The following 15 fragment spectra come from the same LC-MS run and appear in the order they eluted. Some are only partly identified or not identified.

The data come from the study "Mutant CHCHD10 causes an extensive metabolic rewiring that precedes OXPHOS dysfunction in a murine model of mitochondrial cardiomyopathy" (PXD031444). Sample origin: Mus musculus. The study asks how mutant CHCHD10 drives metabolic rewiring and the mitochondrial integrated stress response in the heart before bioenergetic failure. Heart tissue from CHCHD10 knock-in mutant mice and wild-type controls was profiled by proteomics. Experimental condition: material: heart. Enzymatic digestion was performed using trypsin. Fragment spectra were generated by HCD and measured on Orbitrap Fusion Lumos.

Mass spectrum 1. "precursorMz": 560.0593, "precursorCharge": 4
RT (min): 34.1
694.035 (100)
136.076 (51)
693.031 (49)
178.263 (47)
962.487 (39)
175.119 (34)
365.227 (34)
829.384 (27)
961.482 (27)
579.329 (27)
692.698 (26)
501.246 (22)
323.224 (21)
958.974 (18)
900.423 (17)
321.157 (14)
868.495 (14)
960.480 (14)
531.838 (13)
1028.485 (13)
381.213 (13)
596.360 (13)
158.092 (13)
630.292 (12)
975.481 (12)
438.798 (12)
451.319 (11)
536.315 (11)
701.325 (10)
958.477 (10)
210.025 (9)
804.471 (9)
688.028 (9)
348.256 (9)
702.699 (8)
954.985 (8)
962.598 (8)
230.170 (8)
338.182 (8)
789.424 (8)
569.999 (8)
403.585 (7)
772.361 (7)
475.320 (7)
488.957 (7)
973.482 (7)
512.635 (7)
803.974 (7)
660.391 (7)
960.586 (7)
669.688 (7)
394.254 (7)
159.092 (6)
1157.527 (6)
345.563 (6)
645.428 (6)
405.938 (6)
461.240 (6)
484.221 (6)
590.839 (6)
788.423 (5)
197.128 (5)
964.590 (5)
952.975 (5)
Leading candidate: [+304.2071]-RK[+304.2071]WEQAGAAEYYR via the M+1 peak [very high, 99%]
Calculated monoisotopic mass: 2235.2046 Da | Matched intensity: 40%
Explained peaks:
136.076  imm Y
158.092  y1-NH3
159.092  imm W
175.119  y1
321.157  y2-NH3
338.182  y2
403.585  b4+++
438.798  b2-NH3++
484.221  y3-NH3
488.957  b7+++
501.246  y3
512.635  b8+++
531.838  b3-NH3++
536.315  b9+++
579.329  b10+++
596.360  b4-NH3++
630.292  y4
660.391  b5-NH3++
701.325  y5
772.361  y6
803.974  b9++
804.471  b9++ M+1
829.384  y7
868.495  b10++
900.423  y8
1028.485  y9
1157.527  y10

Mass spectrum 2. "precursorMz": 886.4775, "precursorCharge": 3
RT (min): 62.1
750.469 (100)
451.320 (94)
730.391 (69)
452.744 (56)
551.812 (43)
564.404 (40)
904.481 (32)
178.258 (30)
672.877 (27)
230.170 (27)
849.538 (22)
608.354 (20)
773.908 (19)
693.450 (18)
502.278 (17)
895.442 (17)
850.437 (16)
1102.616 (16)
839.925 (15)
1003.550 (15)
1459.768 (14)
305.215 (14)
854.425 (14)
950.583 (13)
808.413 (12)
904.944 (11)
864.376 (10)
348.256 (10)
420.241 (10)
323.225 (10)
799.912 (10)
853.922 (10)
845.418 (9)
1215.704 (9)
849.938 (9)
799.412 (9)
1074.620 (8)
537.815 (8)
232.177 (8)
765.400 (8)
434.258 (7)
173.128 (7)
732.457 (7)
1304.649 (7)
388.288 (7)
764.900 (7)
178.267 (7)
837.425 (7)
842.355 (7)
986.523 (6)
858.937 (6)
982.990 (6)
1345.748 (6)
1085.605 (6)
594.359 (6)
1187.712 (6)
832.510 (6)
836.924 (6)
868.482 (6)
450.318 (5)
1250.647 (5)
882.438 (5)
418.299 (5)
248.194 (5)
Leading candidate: [+304.2071]-DRNVDVVLEDSC[+57.0215]TVGEIK[+304.2071] via the M+1 peak [very high, 99%]
Calculated monoisotopic mass: 2655.4035 Da | Matched intensity: 71% | Protein's organism: Mus musculus
Explained peaks:
305.215  cleaved tag
420.241  b1
451.320  y1
452.744  b5++
502.278  b6++
551.812  b7++
564.404  y2
608.354  b8++
672.877  b9++
693.450  y3
730.391  b10++
732.457  y4-H2O
750.469  y4
764.900  b11-H2O++
765.400  b11-H2O++ M+1
773.908  b11++
832.510  y5-NH3
849.538  y5
853.922  b12++
854.425  b12++ M+1
895.442  b13-H2O++
904.481  b5
950.583  y6
986.523  b6-NH3
1003.550  b6
1074.620  a7
1102.616  b7
1187.712  a8
1215.704  b8
1459.768  b10

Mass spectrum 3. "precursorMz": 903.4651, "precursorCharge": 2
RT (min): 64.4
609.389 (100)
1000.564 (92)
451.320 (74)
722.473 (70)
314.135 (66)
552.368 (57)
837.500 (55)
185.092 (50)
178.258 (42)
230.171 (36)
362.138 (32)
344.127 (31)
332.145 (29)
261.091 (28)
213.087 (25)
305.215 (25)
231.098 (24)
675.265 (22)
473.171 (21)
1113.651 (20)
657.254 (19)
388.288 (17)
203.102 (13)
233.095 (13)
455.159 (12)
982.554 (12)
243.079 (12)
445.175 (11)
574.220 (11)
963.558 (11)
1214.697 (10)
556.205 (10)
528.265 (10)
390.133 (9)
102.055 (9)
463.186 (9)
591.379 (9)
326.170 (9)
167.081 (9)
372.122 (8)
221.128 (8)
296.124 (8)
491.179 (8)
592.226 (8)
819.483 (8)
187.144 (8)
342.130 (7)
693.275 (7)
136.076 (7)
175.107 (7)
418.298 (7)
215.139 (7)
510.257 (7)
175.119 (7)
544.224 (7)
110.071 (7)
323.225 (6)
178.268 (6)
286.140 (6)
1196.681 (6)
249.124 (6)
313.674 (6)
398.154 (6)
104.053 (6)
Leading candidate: TTEMETIYDLGTK[+304.2071] [very high, 99%]
Calculated monoisotopic mass: 1804.9089 Da | Matched intensity: 78% | Protein's organism: Mus musculus
Explained peaks:
102.055  imm E
104.053  imm M
136.076  imm Y
175.107  a2
185.092  b2-H2O
187.144  int. TI-CO
203.102  b2
213.087  int. TE-H2O
215.139  int. TI
231.098  int. TE
233.095  int. EM-CO
243.079  int. EM-H2O
261.091  int. EM
286.140  int. DLG
305.215  cleaved tag
314.135  b3-H2O
332.145  b3
344.127  int. TEM-H2O
362.138  int. TEM
372.122  int. EME-H2O
390.133  int. EME
445.175  b4-H2O
451.320  y1
463.186  b4
491.179  int. TEME
552.368  y2
574.220  b5-H2O
591.379  y3-H2O
592.226  b5
609.389  y3
675.265  b6-H2O
693.275  b6
722.473  y4
819.483  y5-H2O
837.500  y5
982.554  y6-H2O
1000.564  y6
1113.651  y7
1196.681  y8-H2O
1214.697  y8

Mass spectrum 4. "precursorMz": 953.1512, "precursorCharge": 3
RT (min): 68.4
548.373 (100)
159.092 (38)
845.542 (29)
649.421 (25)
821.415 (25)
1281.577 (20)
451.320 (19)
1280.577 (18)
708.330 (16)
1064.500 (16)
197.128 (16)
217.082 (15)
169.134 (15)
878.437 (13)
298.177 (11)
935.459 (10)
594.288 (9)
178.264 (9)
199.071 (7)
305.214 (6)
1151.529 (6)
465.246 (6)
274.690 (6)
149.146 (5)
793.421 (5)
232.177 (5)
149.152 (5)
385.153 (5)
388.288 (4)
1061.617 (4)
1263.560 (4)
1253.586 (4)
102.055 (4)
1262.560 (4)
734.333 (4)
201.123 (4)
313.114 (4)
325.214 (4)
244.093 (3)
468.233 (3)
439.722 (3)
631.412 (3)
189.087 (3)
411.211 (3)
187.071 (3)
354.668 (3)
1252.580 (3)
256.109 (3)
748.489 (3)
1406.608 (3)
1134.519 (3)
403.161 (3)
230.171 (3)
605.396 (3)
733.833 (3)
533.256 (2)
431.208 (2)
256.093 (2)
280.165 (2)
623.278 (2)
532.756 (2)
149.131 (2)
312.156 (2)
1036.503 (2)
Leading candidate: [+304.2071]-C[+57.0215]ENLGGESEWSEISEPVTPK[+304.2071] via the M+1 peak [very high, 99%]
Calculated monoisotopic mass: 2855.4144 Da | Matched intensity: 86% | Protein's organism: Mus musculus
Explained peaks:
102.055  imm E
159.092  imm W
169.134  int. PV-CO
187.071  int. GE
189.087  int. ES-CO
197.128  int. PV
199.071  int. ES-H2O
201.123  int. IS
217.082  int. ES
244.093  int. EN
274.690  y2++
280.165  int. PVT-H2O
298.177  int. PVT
305.214  cleaved tag
325.214  y3++
385.153  int. SEW-H2O
403.161  int. SEW
451.320  y1
465.246  b1
548.373  y2
594.288  b2
631.412  y3-H2O
649.421  y3
708.330  b3
748.489  y4
793.421  a4
821.415  b4
845.542  y5
878.437  b5
935.459  b6
1036.503  a7
1061.617  y7
1064.500  b7
1151.529  b8
1252.580  a9
1253.586  a9 M+1
1262.560  b9-H2O
1263.560  b9-NH3
1280.577  b9
1281.577  b9 M+1

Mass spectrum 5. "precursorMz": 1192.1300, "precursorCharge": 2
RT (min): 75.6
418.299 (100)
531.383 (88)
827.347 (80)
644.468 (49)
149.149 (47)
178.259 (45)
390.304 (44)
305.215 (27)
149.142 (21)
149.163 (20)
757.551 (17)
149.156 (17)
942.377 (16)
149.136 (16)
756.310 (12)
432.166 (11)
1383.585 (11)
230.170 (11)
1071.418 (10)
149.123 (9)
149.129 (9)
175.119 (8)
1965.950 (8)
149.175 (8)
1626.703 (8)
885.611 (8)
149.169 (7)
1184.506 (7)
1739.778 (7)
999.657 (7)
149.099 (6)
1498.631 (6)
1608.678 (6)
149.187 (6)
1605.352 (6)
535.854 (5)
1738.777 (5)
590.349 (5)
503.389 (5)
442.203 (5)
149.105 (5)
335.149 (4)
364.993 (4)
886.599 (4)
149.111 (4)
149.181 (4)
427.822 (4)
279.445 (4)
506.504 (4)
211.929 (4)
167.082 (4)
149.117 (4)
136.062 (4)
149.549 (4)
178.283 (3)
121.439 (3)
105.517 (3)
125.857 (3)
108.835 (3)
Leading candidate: [+304.2071]-ILIIQNAQLEDAGSYNC[+57.0215]R via the M+1 peak [high, 95%]
Calculated monoisotopic mass: 2381.2334 Da | Matched intensity: 60% | Protein's organism: Mus musculus
Explained peaks:
175.119  y1
305.215  cleaved tag
335.149  y2
390.304  a1
418.299  b1
432.166  y3-NH3
442.203  int. QNAQ
503.389  a2
531.383  b2
644.468  b3
756.310  y6
757.551  b4
827.347  y7
885.611  b5
942.377  y8
999.657  b6
1071.418  y9
1184.506  y10
1608.678  y14-NH3
1738.777  y15
1739.778  y15 M+1

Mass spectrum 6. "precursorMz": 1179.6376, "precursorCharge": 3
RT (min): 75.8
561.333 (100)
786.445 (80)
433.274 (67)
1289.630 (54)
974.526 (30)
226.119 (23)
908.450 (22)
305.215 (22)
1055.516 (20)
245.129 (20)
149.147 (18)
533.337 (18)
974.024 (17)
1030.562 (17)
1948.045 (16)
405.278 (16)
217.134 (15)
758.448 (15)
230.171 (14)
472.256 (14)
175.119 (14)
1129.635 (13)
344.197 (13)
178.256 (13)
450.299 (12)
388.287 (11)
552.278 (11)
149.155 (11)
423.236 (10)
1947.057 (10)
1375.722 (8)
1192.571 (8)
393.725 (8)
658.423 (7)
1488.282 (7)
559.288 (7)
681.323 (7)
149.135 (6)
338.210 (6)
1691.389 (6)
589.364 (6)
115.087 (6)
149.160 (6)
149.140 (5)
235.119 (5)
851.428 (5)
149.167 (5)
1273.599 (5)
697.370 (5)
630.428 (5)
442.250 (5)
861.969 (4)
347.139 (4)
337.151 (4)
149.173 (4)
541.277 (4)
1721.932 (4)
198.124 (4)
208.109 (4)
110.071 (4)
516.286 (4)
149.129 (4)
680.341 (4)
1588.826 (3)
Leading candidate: [+304.2071]-QQPQPFVQSMLPQK[+304.2071]PHFGAVEETFR via the M+2 peak [high, 95%]
Calculated monoisotopic mass: 3533.8739 Da | Matched intensity: 78% | Protein's organism: Mus musculus
Explained peaks:
110.071  imm H
175.119  y1
198.124  int. QP-CO
217.134  int. PF-CO
226.119  int. QP
235.119  int. PH
245.129  int. PF
305.215  cleaved tag
344.197  int. PFV
347.139  int. QSM
405.278  a1
423.236  y3
433.274  b1
472.256  int. QPFV
533.337  a2
552.278  y4
559.288  int. PFVQS
561.333  b2
658.423  int. PQK[+304.2071]
681.323  y5
697.370  int. PQPFVQ
758.448  a4
786.445  b4
851.428  y7
908.450  y8
974.024  y14++
974.526  y14++ M+1
1030.562  b6
1055.516  y9
1129.635  b7
1192.571  y10
1289.630  y11
1721.932  y12
1947.057  y14
1948.045  y14 M+1

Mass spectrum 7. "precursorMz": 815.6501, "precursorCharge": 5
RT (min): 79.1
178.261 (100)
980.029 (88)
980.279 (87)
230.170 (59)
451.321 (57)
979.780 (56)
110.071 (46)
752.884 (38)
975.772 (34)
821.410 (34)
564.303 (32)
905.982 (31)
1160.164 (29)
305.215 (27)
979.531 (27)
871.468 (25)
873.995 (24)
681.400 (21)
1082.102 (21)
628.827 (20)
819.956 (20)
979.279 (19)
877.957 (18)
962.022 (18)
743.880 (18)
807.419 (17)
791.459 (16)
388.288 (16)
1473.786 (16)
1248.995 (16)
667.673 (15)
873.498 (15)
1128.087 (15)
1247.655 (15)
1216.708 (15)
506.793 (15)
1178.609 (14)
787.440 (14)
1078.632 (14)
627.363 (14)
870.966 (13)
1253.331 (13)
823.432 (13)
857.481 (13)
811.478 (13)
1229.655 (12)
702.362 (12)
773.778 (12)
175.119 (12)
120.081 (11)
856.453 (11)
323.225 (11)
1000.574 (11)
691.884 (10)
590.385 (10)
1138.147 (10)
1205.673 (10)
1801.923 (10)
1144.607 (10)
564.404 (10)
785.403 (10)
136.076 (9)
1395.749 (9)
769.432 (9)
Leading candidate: [+304.2071]-SQK[+304.2071]WDEMNILATYHPADK[+304.2071]DYGLMK[+304.2071] via the M+3 peak [moderate, 65%]
Explained peaks:
110.071  imm H
136.076  imm Y
305.215  cleaved tag
451.321  y1
627.363  b5++
691.884  b6++
870.966  b9++
871.468  b9++ M+1
873.498  y10++
873.995  y10++ M+1
1247.655  b16++
1801.923  b23-H2O++

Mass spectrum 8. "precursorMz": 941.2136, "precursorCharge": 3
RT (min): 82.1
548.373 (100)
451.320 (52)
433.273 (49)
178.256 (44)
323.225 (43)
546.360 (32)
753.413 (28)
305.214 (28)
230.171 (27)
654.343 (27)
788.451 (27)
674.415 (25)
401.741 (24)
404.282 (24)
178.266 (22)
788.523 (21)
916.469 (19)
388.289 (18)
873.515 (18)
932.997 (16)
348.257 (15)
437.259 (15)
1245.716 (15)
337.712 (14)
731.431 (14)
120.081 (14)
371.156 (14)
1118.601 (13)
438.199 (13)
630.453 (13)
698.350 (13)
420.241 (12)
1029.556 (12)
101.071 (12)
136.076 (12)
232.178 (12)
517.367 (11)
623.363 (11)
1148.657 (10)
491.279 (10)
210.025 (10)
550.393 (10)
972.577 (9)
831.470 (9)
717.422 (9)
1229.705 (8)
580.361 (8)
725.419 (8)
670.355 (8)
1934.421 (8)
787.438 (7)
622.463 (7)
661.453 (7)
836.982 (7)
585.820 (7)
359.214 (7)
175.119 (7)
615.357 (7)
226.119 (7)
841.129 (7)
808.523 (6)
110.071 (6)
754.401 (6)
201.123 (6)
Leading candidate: [+304.2071]-DAYVYLK[+304.2071]NPPQDFLPK[+304.2071] via the M+1 peak [very high, 99%]
Calculated monoisotopic mass: 2819.6043 Da | Matched intensity: 42% | Protein's organism: Mus musculus
Explained peaks:
101.071  imm Q
120.081  imm F
136.076  imm Y
305.214  cleaved tag
420.241  b1
438.199  int. PPQD
451.320  y1
491.279  b2
548.373  y2
623.363  y8++
654.343  b3
661.453  y3
698.350  int. PPQDFL
725.419  a4
731.431  b7++
753.413  b4
788.451  b8++
808.523  y4
836.982  b9++
916.469  b5
1029.556  b6
1148.657  y7
1245.716  y8

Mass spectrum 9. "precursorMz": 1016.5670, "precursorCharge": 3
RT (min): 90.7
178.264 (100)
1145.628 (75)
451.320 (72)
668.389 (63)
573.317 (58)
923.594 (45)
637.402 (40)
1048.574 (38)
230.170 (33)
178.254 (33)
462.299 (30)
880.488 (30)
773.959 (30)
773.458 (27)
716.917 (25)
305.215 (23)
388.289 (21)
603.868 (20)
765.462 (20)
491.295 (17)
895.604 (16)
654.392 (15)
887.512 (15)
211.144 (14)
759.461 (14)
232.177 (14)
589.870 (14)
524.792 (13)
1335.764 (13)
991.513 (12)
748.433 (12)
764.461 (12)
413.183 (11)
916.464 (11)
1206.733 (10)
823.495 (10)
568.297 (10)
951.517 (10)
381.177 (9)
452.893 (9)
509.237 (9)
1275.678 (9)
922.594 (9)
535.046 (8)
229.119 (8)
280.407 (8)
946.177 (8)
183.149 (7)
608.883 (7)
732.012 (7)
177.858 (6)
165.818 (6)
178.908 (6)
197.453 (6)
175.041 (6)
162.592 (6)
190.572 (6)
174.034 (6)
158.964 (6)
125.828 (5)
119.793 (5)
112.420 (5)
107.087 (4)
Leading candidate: [+304.2071]-WK[+304.2071]PWEPLVEEPPAN[+0.9840]QWK[+304.2071] [very high, 98%]
Calculated monoisotopic mass: 3046.6738 Da | Matched intensity: 65% | Protein's organism: Mus musculus
Explained peaks:
183.149  int. PL-CO
211.144  int. PL
229.119  int. VE
305.215  cleaved tag
381.177  int. PPAN[+0.9840]
413.183  int. PWE
451.320  y1
462.299  b2++
491.295  b1
509.237  int. PPAN[+0.9840]Q
524.792  y6++
568.297  int. PLVEE
573.317  y7++
603.868  b4++
637.402  y2
668.389  b5++
716.917  b6++
748.433  y3-NH3
764.461  b7-H2O++
765.462  y3
773.458  b7++
773.959  b7++ M+1
880.488  y4
887.512  b9++
895.604  a2
923.594  b2
951.517  y5
1048.574  y6
1145.628  y7
1206.733  b4
1335.764  b5

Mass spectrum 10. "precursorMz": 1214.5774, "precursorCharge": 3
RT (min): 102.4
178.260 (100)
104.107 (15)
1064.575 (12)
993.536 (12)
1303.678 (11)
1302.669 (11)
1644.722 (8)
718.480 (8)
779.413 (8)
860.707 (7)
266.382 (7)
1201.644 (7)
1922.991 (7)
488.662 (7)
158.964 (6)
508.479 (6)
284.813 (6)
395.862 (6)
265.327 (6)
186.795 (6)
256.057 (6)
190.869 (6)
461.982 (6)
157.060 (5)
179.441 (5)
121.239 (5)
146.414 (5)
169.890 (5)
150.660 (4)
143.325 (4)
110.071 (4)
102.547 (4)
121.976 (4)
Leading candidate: [+304.2071]-M[+15.9949]ETYC[+57.0215]N[+0.9840]SGSTDTSSVINAVTHALTAATPYTR via the M+1 peak [very low, 25%]; or [+304.2071]-M[+15.9949]ETYC[+57.0215]NSGSTDTSSVIN[+0.9840]AVTHALTAATPYTR via the M+1 peak [very low, 25%]; or [+304.2071]-M[+15.9949]ETYC[+57.0215]NSGSTDTSSVINAVTHALTAATPYTR via the M+2 peak [very low, 10%]
The 1 Da shift has two readings: isotope or deamidation.
Explained peaks, taking the likeliest candidate:
110.071  imm H
779.413  y7
993.536  y9
1064.575  y10
1201.644  y11
1302.669  y12
1303.678  y12 M+1

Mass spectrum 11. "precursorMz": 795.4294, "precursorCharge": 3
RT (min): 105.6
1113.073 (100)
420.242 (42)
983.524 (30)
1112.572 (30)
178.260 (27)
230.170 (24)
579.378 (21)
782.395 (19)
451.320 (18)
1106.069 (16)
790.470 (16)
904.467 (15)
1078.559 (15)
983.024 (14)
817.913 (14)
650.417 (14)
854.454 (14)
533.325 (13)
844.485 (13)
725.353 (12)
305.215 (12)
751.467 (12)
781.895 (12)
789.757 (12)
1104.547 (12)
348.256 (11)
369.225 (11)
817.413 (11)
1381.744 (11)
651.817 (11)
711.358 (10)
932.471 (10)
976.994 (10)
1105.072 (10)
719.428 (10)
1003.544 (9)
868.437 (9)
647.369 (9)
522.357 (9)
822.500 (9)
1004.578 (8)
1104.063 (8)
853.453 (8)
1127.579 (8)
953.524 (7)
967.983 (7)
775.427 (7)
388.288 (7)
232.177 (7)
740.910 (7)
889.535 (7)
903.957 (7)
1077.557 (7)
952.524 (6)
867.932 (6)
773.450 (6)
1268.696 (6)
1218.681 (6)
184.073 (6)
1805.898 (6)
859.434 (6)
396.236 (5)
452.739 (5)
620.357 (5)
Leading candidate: not identified

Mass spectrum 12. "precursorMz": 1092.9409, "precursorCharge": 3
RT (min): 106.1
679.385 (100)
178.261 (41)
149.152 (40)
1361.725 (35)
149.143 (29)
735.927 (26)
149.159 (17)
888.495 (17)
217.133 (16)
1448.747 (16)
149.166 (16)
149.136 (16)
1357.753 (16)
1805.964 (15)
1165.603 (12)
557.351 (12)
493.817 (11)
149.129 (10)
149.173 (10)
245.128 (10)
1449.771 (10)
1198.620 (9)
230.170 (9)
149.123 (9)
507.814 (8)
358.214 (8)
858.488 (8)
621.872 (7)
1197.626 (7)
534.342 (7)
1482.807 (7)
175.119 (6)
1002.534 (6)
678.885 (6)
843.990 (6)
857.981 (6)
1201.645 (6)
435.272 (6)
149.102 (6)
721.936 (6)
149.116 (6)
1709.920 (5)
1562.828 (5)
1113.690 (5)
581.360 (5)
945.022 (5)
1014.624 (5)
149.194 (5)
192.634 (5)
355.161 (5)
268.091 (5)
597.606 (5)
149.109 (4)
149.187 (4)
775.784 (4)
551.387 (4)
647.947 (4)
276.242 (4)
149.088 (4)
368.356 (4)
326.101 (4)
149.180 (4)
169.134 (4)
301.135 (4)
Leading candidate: [+304.2071]-K[+304.2071]NYVEDIPFLSPVYNPQEVFIR via the M+1 peak [very high, 99%]
Calculated monoisotopic mass: 3274.7887 Da | Matched intensity: 49% | Protein's organism: Mus musculus
Explained peaks:
175.119  y1
217.133  int. PF-CO
245.128  int. PF
355.161  int. PQE
358.214  int. IPF
435.272  y3
507.814  b3++
534.342  y4
557.351  b4++
621.872  b5++
679.385  b6++
735.927  b7++
857.981  b9++
858.488  b9++ M+1
888.495  y7
1002.534  y8
1014.624  b3
1113.690  b4
1165.603  y9
1357.753  b6
1361.725  y11
1448.747  y12
1805.964  y15

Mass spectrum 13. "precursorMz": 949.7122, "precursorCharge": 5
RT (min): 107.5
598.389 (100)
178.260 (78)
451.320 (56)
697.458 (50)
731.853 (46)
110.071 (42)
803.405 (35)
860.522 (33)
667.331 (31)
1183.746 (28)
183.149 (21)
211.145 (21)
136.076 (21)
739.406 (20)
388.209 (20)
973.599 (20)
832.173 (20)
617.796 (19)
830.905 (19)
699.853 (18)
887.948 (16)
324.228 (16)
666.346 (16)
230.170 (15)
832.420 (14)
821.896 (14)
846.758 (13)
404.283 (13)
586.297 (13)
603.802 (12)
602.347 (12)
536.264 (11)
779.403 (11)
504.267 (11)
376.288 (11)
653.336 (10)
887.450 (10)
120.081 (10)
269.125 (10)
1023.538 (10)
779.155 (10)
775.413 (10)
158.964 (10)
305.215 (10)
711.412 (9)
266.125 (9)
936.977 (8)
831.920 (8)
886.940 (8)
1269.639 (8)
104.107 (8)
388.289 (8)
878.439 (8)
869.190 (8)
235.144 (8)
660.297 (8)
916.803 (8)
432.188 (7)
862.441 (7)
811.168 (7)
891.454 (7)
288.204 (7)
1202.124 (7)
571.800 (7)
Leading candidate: [+304.2071]-VM[+15.9949]DHPGNYVEPTIVTGLAHDAPIVHQETFAPILYVFK[+304.2071] via the M+1 peak [very high, 98%]
Calculated monoisotopic mass: 4742.5068 Da | Matched intensity: 69% | Protein's organism: Mus musculus
Explained peaks:
110.071  imm H
120.081  imm F
136.076  imm Y
183.149  int. PI-CO
211.145  int. PI
266.125  int. HQ
269.125  int. PGN
305.215  cleaved tag
324.228  int. PIL
376.288  a1
404.283  b1
432.188  int. PGNY
451.320  y1
536.264  b7++
598.389  y2
602.347  b3-CH4SO
617.796  b8++
660.297  int. PGNYVE
666.346  b3
667.331  b9++
697.458  y3
731.853  b10++
739.406  b4-CH4SO
775.413  a4
803.405  b4
821.896  b12-H2O++
830.905  b12++
846.758  b21+++
860.522  y4
878.439  b13-H2O++
887.450  b13++
887.948  b13++ M+1
916.803  b23+++
936.977  b14++
973.599  y5
1183.746  y7
1269.639  b21++

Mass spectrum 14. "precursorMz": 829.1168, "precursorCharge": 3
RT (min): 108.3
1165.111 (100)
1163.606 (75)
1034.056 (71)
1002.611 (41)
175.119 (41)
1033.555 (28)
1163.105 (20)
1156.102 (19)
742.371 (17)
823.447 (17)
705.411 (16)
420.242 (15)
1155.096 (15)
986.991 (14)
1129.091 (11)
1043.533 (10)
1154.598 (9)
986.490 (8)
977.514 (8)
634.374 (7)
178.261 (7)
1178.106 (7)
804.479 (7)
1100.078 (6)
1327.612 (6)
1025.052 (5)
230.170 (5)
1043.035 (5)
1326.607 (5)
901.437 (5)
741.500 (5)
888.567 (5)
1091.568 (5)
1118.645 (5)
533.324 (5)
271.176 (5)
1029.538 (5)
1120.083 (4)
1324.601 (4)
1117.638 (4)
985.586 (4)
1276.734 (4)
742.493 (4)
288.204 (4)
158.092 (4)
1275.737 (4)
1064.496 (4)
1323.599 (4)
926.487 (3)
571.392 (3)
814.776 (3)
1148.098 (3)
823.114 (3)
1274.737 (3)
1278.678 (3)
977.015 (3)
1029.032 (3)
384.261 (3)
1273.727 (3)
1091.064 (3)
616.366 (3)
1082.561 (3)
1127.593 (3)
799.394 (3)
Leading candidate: unassigned

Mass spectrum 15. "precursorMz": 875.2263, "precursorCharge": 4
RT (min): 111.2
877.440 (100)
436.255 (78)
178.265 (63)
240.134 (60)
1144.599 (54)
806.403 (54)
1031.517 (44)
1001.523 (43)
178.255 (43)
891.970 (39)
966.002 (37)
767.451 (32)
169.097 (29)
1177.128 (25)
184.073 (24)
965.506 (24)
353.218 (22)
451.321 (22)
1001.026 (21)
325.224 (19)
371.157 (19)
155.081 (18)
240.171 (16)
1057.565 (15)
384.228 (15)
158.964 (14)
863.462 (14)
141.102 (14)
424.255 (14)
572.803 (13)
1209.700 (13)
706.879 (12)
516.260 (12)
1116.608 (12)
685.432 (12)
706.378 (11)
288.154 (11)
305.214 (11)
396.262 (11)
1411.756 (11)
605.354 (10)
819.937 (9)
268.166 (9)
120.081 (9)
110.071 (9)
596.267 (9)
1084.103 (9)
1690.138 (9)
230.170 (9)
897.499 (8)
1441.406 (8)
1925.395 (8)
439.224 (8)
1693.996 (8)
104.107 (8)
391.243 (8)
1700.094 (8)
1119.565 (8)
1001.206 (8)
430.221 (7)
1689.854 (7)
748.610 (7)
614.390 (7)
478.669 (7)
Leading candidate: [+304.2071]-MPGTDAPGIPAALAFGSQVSDTLLDC[+57.0215]RK[+304.2071] via the M+1 peak [high, 90%]
Calculated monoisotopic mass: 3495.8351 Da | Matched intensity: 69% | Protein's organism: Mus musculus
Explained peaks:
120.081  imm F
141.102  int. AP-CO
155.081  int. PG
169.097  int. AP
240.134  int. PAA
268.166  int. PGI
305.214  cleaved tag
353.218  int. IPAA
371.157  int. PGTD
384.228  y3++
424.255  int. PAALA
436.255  b1
451.321  y1
605.354  y7++
706.378  y9++
706.879  y9++ M+1
767.451  y3
806.403  b5
819.937  y11++
863.462  y12++
877.440  b6
891.970  y13++
965.506  y14++
966.002  y14++ M+1
1001.026  y15++
1001.523  y15++ M+1
1031.517  b8
1057.565  y16++
1116.608  a9
1144.599  b9
1177.128  y19++
1209.700  y7
1411.756  y9